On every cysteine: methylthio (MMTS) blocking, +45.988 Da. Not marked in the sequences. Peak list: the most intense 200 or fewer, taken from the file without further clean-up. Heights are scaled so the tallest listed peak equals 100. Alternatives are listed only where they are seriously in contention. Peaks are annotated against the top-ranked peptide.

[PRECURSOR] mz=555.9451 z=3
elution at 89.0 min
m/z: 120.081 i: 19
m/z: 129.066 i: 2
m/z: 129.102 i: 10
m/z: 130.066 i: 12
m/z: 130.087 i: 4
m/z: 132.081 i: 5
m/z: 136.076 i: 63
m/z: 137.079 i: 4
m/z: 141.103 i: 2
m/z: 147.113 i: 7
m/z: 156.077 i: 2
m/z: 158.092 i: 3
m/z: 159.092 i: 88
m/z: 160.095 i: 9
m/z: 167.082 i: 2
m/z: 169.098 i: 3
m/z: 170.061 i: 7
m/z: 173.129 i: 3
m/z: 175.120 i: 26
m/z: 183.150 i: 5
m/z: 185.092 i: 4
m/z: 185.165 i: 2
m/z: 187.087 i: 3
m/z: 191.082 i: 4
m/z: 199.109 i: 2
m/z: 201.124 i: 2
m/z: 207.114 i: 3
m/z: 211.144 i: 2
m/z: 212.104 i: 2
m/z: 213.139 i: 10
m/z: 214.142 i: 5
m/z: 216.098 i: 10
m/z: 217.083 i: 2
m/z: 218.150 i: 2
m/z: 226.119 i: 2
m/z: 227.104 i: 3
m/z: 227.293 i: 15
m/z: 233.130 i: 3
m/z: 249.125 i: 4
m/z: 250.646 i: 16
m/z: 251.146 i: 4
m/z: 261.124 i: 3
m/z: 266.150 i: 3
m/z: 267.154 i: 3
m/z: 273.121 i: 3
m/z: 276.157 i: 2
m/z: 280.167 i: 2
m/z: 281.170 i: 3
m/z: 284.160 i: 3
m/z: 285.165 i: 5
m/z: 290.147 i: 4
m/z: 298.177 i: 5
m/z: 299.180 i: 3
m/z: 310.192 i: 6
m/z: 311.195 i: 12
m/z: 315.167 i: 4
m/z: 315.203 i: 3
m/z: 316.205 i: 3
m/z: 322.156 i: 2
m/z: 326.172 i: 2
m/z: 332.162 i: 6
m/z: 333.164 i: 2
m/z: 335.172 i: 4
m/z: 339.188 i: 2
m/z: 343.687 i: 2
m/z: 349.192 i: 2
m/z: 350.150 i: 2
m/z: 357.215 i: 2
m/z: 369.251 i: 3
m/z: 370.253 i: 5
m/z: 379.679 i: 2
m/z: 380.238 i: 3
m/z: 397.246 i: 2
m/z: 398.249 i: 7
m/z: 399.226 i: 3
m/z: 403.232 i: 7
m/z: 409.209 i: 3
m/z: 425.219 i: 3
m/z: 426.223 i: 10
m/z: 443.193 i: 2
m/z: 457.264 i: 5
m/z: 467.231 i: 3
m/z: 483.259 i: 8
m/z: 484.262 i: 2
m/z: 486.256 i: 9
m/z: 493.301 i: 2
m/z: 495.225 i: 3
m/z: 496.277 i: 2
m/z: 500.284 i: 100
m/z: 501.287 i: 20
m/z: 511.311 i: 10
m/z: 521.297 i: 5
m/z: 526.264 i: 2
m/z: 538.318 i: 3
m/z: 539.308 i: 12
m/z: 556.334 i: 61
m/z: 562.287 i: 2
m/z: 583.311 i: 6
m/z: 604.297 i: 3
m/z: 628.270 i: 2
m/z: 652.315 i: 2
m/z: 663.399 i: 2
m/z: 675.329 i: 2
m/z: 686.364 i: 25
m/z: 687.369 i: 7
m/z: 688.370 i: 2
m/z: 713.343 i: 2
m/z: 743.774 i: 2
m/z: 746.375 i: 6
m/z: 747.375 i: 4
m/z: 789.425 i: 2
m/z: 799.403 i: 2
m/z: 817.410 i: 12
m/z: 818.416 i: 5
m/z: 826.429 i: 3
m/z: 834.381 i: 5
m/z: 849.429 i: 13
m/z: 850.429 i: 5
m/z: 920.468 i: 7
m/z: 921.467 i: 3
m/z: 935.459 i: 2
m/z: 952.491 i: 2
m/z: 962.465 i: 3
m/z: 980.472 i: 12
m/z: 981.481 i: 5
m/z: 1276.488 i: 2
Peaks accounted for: 175.120 is y1, 290.147 is y2, 403.232 is y3, 500.284 is y4, 250.646 is y4^2, 686.364 is y5, 343.687 is y5^2, 849.429 is y6, 425.219 is y6^2, 920.468 is y7, 357.215 is b3, 486.256 is b4, 583.311 is b5, 746.375 is b6, 817.410 is b7, 409.209 is b7^2, 980.472 is b8, 158.092 is y1-NH3, 273.121 is y2-NH3, 483.259 is y4-NH3, 335.172 is y5-NH3^2, 226.119 is b2-H2O, 227.104 is b2-NH3, 799.403 is b7-H2O, 962.465 is b8-H2O, 183.150 is internal PL-CO, 211.144 is internal PL, 233.130 is internal PY-CO, 261.124 is internal PY, 322.156 is internal YW-CO, 326.172 is internal PLD, 332.162 is internal PYA, 350.150 is internal YW, 495.225 is internal PYAY, 136.076 is immonium Y, 159.092 is immonium W, 137.079 is immonium Y+i, 160.095 is immonium W+i, 251.146 is y4^2+i, 333.164 is internal PYA+i, 484.262 is y4-NH3+i, 501.287 is y4+i, 687.369 is y5+i, 688.370 is y5+2i, 747.375 is b6+i, 818.416 is b7+i, 850.429 is y6+i, 921.467 is y7+i, 981.481 is b8+i
Sequences that fit: {"DKLEPYAYWPLDR": "99%"}
Elemental formula: C79H112N18O22
Theoretical neutral mass: 1664.8199 Da
Precursor mass error: -3.8 ppm
Share of listed intensity explained: 58%
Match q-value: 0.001

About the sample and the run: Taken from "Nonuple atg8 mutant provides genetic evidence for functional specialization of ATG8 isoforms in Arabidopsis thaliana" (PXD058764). The analysed material came from Arabidopsis thaliana. Enzyme: trypsin. The measurements used Orbitrap Exploris 480 as the mass spectrometer and HCD for fragmentation.